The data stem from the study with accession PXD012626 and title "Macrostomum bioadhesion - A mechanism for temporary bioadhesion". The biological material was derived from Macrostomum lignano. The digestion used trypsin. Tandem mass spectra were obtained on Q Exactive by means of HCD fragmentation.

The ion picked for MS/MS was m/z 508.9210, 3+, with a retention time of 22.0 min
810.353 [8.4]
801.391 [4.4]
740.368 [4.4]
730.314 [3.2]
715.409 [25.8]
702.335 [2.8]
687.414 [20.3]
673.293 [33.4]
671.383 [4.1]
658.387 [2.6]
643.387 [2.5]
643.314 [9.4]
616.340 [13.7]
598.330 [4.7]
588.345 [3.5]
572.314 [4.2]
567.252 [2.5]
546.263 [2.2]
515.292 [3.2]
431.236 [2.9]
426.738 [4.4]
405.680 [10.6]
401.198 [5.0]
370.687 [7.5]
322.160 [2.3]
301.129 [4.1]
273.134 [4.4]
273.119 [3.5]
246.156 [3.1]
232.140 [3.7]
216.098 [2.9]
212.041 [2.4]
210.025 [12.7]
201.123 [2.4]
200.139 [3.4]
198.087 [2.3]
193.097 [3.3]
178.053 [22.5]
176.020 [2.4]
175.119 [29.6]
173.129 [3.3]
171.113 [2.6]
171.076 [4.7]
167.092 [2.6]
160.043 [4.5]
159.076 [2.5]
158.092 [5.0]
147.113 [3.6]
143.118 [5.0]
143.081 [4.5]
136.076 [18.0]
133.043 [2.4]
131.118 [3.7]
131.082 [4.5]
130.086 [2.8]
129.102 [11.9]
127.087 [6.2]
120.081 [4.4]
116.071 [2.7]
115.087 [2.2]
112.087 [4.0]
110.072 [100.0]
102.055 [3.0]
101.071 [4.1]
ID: (+57.02)-RVTTTVHYGYDR (0.35)
Precursor neutral mass: 1523.741 Da
Peak annotations: 110.07 imm. H | 112.09 imm. R-NH3 | 136.08 imm. Y | 158.09 y1-NH3 | 173.13 VT-CO internal | 175.12 y1 | 201.12 VT internal | 273.12 y2-NH3 | 273.13 HY-CO internal | 301.13 HY internal | 405.68 y6++ | 426.74 b7++ | 515.29 b4 | 588.35 a5 | 598.33 b5-H2O | 616.34 b5 | 673.29 y5 | 687.41 a6 | 715.41 b6 | 810.35 y6